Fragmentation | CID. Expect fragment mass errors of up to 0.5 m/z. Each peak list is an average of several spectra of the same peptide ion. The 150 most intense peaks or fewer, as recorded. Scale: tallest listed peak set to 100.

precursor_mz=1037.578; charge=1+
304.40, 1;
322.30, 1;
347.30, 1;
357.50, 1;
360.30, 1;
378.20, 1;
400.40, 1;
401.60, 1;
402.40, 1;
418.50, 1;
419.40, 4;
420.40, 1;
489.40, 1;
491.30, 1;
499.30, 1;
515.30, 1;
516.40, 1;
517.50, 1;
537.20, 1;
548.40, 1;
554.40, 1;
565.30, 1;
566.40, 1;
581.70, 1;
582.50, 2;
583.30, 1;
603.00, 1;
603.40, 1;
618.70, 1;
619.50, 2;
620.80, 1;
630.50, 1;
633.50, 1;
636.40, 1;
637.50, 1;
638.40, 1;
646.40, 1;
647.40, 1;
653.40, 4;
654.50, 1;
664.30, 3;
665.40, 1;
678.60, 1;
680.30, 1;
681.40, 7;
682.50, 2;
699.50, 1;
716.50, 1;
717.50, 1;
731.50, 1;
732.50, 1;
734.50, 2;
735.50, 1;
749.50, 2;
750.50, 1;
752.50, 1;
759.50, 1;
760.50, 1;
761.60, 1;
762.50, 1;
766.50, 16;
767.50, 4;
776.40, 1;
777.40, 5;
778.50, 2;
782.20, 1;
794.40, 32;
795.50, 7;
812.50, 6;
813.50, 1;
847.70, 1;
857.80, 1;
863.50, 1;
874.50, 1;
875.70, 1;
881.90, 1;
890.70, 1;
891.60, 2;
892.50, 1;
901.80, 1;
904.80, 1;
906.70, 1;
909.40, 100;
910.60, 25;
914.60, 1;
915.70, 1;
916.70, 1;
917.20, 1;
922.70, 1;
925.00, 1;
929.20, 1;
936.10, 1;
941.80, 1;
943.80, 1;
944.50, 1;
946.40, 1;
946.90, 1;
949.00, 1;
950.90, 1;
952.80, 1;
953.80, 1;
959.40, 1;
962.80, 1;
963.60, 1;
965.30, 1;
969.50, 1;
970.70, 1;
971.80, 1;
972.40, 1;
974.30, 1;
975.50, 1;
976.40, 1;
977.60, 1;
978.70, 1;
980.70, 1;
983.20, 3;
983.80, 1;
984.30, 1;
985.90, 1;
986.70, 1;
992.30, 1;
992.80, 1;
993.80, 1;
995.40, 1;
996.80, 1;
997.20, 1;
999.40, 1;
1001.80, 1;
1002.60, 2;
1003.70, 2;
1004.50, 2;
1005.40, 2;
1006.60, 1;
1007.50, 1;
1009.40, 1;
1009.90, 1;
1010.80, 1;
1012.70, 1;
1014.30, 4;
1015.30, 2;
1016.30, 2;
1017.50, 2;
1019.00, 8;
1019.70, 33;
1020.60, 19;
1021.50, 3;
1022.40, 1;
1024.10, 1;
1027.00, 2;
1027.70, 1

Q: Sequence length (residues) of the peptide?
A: Its length is 8 residues.

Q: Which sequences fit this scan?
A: FRDYVIPK
Confidence: confident, 99%
Runners-up: nothing close

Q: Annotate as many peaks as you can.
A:
ion	m/z
precursor-H2O+	1019.70
b6+	794.40
a6+	766.50
b6+ 13C	795.50

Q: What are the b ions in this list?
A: b6.

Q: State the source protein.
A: Cytochrome P450 2C23 (Cyp2c23, P24470), residues 380 to 387.